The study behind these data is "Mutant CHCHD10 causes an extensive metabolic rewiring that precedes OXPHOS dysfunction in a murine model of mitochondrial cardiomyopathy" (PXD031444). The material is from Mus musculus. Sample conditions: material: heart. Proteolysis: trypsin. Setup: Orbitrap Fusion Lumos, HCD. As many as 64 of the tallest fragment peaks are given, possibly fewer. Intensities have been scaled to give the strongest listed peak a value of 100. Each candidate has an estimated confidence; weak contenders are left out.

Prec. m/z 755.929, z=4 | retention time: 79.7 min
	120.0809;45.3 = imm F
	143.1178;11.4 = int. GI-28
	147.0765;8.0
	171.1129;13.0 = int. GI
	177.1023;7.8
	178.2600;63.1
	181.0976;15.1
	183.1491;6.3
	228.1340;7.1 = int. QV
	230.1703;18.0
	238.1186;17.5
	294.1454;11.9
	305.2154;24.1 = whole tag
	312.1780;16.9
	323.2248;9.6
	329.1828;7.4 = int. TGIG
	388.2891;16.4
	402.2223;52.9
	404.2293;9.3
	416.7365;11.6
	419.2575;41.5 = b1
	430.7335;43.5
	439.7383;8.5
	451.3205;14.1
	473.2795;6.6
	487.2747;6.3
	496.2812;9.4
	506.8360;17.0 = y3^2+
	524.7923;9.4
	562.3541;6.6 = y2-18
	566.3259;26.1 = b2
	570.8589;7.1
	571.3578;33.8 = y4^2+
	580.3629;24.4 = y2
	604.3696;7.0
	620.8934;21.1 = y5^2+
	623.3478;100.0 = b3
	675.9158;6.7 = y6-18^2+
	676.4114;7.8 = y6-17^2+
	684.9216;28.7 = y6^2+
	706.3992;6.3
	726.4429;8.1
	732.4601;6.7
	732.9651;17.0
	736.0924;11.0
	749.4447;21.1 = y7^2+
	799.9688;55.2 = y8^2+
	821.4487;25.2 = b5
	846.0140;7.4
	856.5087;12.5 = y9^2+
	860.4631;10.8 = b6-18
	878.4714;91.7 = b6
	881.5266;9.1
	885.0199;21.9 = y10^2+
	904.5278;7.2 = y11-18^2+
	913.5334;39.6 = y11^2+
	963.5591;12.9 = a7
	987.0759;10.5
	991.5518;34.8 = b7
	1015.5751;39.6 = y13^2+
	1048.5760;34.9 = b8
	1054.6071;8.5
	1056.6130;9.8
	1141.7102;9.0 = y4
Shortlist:
* (tmtpro)-NFGPTGIGFGGLTQ(deam)QVEK(tmtpro)K(tmtpro)E 80%
* (tmtpro)-NFGPTGIGFGGLTQQ(deam)VEK(tmtpro)K(tmtpro)E 20%
The site of the modification is ambiguous.
From protein: Cysteine and glycine-rich protein 3 (Csrp3, P50462)
Neutral mass: 3019.687 Da